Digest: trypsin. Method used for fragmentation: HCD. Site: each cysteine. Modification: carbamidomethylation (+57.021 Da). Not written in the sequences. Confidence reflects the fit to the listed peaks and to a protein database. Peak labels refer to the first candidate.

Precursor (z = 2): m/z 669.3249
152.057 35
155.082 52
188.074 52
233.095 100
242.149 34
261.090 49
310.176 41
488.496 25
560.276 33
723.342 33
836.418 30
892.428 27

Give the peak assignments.
310.176 [y(2) +YK], 560.276 [y(4) +SY], 836.418 [y(6) +IY], 261.090 [b(2) +ME], 233.095 [a(2)], 242.149 [int(AGI)]

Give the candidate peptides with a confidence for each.
* MEAGIIYSYYK (high, 99%)

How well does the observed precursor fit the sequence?
Against the calculated m/z of 669.3259, the error is -1.6 ppm.